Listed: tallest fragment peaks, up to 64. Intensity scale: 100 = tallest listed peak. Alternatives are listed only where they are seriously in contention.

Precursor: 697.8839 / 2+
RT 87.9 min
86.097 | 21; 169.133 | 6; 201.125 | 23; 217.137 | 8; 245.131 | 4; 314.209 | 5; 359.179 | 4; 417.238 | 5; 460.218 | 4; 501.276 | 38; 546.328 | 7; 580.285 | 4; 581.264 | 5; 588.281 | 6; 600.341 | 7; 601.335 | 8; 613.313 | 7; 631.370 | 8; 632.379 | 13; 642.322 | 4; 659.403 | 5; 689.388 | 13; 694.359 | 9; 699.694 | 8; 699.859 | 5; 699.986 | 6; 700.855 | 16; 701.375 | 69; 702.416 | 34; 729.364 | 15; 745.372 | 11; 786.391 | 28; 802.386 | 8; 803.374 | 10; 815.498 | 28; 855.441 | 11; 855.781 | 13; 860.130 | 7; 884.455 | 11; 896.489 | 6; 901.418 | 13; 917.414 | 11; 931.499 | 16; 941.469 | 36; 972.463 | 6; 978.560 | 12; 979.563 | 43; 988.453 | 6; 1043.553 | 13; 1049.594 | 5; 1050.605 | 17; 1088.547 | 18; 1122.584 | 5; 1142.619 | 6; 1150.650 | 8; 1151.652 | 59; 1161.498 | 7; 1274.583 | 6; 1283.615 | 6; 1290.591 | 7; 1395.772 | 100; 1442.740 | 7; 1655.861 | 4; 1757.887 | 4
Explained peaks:
  417.238 y3 +EIR
  631.370 y5 +TL
  702.416 y6 +A
  815.498 y7 +I
  978.560 y8 +Y
  1049.594 y9 +A
  1150.650 y10 +T
  245.131 b2 +LM
  580.285 b5 +TAY
  217.137 a2
  689.388 precursor-NH3^2
  86.097 imm L/I
Top candidate: LMTAYIATLEIR
Estimated probability: 65%
Runners-up: LMTAYLATLEIR, probability 25%
Leucine and isoleucine cannot be told apart here.

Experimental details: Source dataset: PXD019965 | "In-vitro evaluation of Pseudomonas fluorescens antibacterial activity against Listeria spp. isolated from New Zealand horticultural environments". Biological source: Pseudomonas fluorescens. Digestion enzyme: trypsin. Measured on TripleTOF 6600.